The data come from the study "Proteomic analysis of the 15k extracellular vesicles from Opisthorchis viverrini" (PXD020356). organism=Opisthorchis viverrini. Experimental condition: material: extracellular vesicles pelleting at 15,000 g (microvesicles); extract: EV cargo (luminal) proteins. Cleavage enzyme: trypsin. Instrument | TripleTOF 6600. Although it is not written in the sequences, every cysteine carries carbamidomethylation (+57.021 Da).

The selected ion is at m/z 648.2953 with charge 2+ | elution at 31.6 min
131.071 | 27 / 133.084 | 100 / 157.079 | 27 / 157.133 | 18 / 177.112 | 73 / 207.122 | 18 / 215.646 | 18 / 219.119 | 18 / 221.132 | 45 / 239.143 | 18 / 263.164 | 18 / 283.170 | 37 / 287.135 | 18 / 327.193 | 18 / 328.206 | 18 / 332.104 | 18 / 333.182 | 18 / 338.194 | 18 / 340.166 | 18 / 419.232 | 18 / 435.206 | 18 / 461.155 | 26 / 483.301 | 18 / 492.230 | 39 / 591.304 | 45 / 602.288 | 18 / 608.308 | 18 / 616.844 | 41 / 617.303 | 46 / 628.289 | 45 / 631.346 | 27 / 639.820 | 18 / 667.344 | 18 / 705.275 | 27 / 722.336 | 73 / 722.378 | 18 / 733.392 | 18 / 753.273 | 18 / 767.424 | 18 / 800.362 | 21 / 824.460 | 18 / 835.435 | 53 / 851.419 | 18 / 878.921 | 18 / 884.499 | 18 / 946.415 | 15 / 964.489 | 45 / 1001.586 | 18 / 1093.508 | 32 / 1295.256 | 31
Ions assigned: 332.104 b3; 461.155 b4; 492.230 y3; 591.304 y4; 705.275 b6; 722.336 y5; 835.435 y6; 964.489 y7; 1093.508 y8
Sequences that fit:
#1 SDEELMVWMR (prob. 90%)
Modified residues: none
Elemental formula: C55H86N14O18S2
Calculated mass: 1294.5686 Da
Mass error: +5.7 ppm
Bonds covered: 6 of 9
Precursor neutral mass: 1294.576 Da
Order taken from the database: S1-D2, W8-R10